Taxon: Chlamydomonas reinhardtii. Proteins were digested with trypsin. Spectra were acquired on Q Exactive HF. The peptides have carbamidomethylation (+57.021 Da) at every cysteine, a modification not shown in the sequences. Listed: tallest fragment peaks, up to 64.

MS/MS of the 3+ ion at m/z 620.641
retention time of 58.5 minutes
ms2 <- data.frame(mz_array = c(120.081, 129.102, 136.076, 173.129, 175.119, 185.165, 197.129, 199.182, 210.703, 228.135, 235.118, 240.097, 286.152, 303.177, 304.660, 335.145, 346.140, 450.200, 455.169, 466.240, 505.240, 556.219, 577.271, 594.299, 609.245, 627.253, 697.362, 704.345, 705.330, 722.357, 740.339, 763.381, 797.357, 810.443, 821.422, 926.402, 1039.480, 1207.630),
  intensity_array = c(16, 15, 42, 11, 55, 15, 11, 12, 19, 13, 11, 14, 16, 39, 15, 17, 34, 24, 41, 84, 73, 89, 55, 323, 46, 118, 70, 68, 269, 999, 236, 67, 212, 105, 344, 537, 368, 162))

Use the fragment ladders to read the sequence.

A neutral mass of 1858.901 Da follows from the precursor at m/z 620.641 with charge 3+.

y series (read from the C-terminus; start 19.018, water plus a proton):
y1 175.119: +156.101 = R
y2 303.177: +128.058 = Q
y3 466.240: +163.063 = Y
y4 594.299: +128.059 = Q
y5 722.357: +128.058 = Q
y6 821.422: +99.065 = V
From the final y ion to the full peptide (MH+): 1038.49 = a gap (residues unknown)

b ladder from the N-terminus, baseline proton = 1.007:
b 455.169: +454.162 = a gap (residues unknown)
b 556.219: +101.050 = T
b 627.253: +71.034 = A
b 740.339: +113.086 = L/I
b 797.357: +57.018 = G
b 926.402: +129.045 = E
b 1039.480: +113.078 = L/I

These singly charged ions give only part of the sequence: [454.162 Da]TALGELVQQYQR. Leu and Ile weigh the same, so both are written L.

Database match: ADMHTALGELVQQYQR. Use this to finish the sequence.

Gap 454.162 -> ADMH (454.163)
The peptide's calculated mass is 1858.900 Da.

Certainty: 0.99
Fragment matches: 722.357 [y5]; 926.402 [b9]; 1039.480 [b10]; 821.422 [y6]; 594.299 [y4]; 705.330 [y5-NH3]; 740.339 [b7]; 797.357 [b8]; 627.253 [b6]; 556.219 [b5]; 466.240 [y3]; 175.119 [y1]; 577.271 [y4-NH3]; 609.245 [b6-H2O]; 136.076 [Y immonium]; 455.169 [b4]; 303.177 [y2]; 286.152 [y2-NH3]; 228.135 [internal-VQ]